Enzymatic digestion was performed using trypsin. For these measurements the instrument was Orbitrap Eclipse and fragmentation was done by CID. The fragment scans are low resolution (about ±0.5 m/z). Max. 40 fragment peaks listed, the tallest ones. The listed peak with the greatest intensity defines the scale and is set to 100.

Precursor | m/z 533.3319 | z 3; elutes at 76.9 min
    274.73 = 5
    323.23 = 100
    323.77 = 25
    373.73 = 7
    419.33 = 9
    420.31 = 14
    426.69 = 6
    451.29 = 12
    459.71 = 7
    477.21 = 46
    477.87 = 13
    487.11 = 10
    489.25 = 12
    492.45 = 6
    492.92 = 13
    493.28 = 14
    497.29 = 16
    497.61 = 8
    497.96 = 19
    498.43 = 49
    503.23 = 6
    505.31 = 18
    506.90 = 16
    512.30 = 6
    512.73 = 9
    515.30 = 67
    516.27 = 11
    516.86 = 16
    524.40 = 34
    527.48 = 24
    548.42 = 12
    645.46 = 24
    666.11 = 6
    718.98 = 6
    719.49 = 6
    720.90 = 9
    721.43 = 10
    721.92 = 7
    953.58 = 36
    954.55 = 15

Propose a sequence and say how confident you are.
  [TMTpro]-YLTGLTPPK[TMTpro] - confident

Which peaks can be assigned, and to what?
323.23 -> y_3^2 | 477.21 -> b_6^2 | 953.58 -> b_6 | 645.46 -> y_3 | 527.48 -> precursor-H2O^3 | 516.86 -> b_7-H2O^2 | 954.55 -> b_6 iso1 | 451.29 -> y_1 | 548.42 -> y_2 | 721.43 -> b_4-H2O | 373.73 -> y_4^2 | 426.69 -> b_5^2 | 274.73 -> y_2^2

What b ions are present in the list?
b5 and b6.

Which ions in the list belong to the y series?
y1, y2, y3 and y4.

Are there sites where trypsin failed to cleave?
No missed cleavages.